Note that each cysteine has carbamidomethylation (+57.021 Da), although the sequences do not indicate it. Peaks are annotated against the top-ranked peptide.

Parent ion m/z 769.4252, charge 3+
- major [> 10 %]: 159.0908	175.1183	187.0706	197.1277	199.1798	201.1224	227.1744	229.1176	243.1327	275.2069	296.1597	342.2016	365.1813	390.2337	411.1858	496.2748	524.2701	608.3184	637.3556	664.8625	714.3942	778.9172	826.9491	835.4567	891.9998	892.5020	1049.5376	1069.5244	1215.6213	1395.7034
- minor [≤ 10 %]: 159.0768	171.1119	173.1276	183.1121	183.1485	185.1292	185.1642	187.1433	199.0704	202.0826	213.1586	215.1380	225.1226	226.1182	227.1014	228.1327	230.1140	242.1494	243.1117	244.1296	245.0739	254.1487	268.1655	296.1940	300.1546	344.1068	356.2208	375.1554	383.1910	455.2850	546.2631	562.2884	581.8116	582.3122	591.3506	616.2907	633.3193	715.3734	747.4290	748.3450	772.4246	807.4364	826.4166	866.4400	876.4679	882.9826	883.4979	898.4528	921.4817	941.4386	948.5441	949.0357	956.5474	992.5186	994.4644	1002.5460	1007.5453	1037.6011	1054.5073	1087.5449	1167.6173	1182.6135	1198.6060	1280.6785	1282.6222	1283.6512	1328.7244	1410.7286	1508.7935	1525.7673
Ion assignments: 275.21: y2+, 390.23: y3+, 633.32: y5+, 748.35: y6+, 1215.62: y10+, 608.32: y10++, 1328.72: y11+, 664.86: y11++, 714.39: y12++, 778.92: y13++, 835.46: y14++, 892.00: y15++, 948.54: y16++, 225.12: b2+, 296.16: b3+, 411.19: b4+, 524.27: b5+, 637.36: b6+, 244.13: y4-H2O++, 616.29: y5-NH3+, 1198.61: y10-NH3+, 826.95: y14-NH3++, 892.50: b16-H2O++, 197.13: a2+, 268.17: a3+, 383.19: a4+, 496.27: a5+, 159.08: internal AD-CO, 185.13: internal LA, 185.16: internal VL-CO, 187.07: internal AD, 199.18: internal LI-CO, 201.12: internal DL-CO, 213.16: internal VL, 215.14: internal IE-CO, 227.17: internal LI, 229.12: internal DL, 243.13: internal IE, 300.15: internal LAD, 342.20: internal DLI, 455.29: internal DLII
Best candidate: (-17.03)-QLADLIIEVLPTRLDQDDKK [confident]
Modified residues: cyclisation to pyroglutamate on the N-terminus
Elemental formula: C102H172N26O34
Monoisotopic mass: 2305.2529 Da
Precursor error: +0.4 ppm
Bond coverage: 13 of 19
Organism: Phaeodactylum tricornutum

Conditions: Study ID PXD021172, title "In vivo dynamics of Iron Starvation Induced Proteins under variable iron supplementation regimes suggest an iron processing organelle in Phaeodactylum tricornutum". Material from Phaeodactylum tricornutum was analysed. Cells grown in Mf medium, then 3 days iron-deficient ± 1 µM Ga(III)-DFCH; sonication with digitonin, acetone precipitation, trypsin digestion, ZipTip desalting; nanoLC C18 50 cm, 2 h gradient, Q Exactive Plus, HCD Top20 DDA. Sample details: material: cells. Proteins were subjected to digestion with trypsin. Spectra were acquired on Q Exactive Plus.